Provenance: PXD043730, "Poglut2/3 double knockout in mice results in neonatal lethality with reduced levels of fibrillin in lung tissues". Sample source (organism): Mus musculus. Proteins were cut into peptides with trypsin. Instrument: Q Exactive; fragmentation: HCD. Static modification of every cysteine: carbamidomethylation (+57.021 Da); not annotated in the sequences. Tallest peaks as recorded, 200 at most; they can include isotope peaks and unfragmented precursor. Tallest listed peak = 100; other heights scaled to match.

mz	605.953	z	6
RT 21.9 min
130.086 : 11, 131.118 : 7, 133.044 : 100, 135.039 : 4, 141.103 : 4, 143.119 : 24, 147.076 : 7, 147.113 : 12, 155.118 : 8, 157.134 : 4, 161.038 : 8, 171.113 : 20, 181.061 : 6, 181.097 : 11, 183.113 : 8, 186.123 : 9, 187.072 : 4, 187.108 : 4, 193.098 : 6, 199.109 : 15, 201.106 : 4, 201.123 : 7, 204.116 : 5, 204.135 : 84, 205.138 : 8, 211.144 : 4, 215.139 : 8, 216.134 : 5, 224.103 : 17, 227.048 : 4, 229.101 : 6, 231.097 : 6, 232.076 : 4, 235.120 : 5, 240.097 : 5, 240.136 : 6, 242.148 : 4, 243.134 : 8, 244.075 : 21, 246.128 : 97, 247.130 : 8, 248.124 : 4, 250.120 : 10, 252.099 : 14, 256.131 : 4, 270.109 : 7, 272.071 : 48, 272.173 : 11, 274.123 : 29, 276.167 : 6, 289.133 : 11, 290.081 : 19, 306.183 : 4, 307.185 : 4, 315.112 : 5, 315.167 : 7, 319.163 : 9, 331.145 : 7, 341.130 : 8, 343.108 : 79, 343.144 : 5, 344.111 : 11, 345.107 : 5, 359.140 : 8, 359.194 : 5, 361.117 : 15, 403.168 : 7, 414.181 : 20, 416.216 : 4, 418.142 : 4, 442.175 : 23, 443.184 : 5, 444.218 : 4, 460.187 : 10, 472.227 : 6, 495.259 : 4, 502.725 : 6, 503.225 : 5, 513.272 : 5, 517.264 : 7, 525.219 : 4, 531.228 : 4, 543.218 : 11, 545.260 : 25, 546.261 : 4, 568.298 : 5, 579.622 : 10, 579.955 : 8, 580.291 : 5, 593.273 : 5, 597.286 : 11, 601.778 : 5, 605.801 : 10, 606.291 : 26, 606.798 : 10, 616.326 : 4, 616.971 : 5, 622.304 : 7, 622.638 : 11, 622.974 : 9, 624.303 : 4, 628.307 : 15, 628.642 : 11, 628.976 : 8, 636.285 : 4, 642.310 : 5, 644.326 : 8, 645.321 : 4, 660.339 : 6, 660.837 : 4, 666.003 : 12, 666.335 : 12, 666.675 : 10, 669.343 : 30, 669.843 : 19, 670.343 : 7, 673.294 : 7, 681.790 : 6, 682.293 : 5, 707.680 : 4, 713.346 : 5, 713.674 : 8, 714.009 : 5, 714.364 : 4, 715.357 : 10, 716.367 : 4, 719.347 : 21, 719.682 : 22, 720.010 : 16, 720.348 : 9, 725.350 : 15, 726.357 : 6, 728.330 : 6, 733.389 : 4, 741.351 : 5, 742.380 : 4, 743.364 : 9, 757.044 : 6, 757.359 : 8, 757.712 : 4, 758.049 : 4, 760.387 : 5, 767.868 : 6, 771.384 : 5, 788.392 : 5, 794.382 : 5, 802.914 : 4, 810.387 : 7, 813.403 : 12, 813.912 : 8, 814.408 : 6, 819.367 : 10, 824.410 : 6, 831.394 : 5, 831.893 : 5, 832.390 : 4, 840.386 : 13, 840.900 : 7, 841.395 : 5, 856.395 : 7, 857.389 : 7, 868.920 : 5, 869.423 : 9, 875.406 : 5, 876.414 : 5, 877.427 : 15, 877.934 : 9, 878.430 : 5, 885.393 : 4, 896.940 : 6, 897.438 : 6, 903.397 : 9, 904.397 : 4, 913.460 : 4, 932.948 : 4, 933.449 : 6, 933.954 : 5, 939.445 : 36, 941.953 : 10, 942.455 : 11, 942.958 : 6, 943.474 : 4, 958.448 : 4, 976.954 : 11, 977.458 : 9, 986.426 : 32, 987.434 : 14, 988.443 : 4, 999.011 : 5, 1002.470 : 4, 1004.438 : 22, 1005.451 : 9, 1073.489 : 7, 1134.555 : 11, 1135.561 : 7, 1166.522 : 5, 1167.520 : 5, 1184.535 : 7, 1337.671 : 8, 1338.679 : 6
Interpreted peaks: 147.11 -> y1 +K; 204.14 -> y2 +G; 319.16 -> y3 +N(deam); 819.37 -> y8; 1337.67 -> y12; 669.34 -> y12^2; 733.39 -> y13^2 +K; 813.40 -> y14^2 +C; 877.43 -> y15^2 +Q; 941.95 -> y16^2 +E; 628.31 -> y16^3; 666.00 -> y17^3 +I; 719.35 -> y18^3 +C; 757.04 -> y19^3 +L; 810.39 -> y20^3 +C; 876.41 -> y22^3 +PT; 290.08 -> b2 +EC; 361.12 -> b3 +A; 460.19 -> b4 +V; 875.41 -> b8; 1004.44 -> b9 +E; 502.73 -> b9^2; 601.78 -> b11^2 +PT; 681.79 -> b12^2 +C; 130.09 -> y1-17; 186.12 -> y2-18; 187.11 -> y2-17; 958.45 -> y9-17; 660.34 -> y12-18^2; 868.92 -> y15-17^2; 932.95 -> y16-18^2; 933.45 -> y16-17^2; 272.07 -> b2-18; 343.11 -> b3-18; 442.18 -> b4-18; 543.22 -> b5-18; 857.39 -> b8-18; 986.43 -> b9-18; 1184.54 -> b11-18; 143.12 -> internal AV-28; 171.11 -> internal AV; 181.10 -> internal PT-18; 183.11 -> internal VT-18; 187.07 -> internal GE; 199.11 -> internal PT; 201.12 -> internal VT; 215.14 -> internal IE-28; 231.10 -> internal TE; 232.08 -> internal CA; 235.12 -> internal PH; 243.13 -> internal IE; 246.13 -> internal CL-28; 274.12 -> internal CL; 289.13 -> internal CK; 315.17 -> internal EKG; 331.15 -> internal CAV; 341.13 -> internal PTC-18; 359.14 -> internal PTC; 359.19 -> internal TEK; 403.17 -> internal CIE; 414.18 -> internal PVCG; 416.22 -> internal TEKG; 418.14 -> internal EQC; 472.23 -> internal PTCL; 531.23 -> internal CIEQ; 133.04 -> Imm-C(cam); 205.14 -> y2 13C; 247.13 -> internal CL-28 13C; 344.11 -> b3-18 13C; 503.23 -> b9^2 13C; 628.64 -> y16^3 13C; 628.98 -> y16^3 13C2; 660.84 -> y12-18^2 13C; 666.34 -> y17^3 13C; 666.68 -> y17^3 13C2; 669.84 -> y12^2 13C; 670.34 -> y12^2 13C2; 682.29 -> b12^2 13C; 719.68 -> y18^3 13C; 720.01 -> y18^3 13C2; 720.35 -> y18^3 13C3; 813.91 -> y14^2 13C; 814.41 -> y14^2 13C2; 869.42 -> y15-17^2 13C; 877.93 -> y15^2 13C; 878.43 -> y15^2 13C2; 933.95 -> y16-17^2 13C; 942.46 -> y16^2 13C; 942.96 -> y16^2 13C2; 987.43 -> b9-18 13C; 988.44 -> b9-18 13C2; 1005.45 -> b9 13C; 1338.68 -> y12 13C
Putative peptide: ECAVTEKGEPTCLCIEQCKPHKRPVCGSN(deam)GK (almost certain)
Formula: C147H244N46O51S5 | Matched intensity: 63% | Cleavages seen: 18 of 30 | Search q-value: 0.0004 | Source protein: Follistatin-related protein 1 (Fstl1, Q62356) | Protein positions: 39-69 | Order taken from the database: E1-C2, T5-G8, P10-T11, P20-R23, P24-S28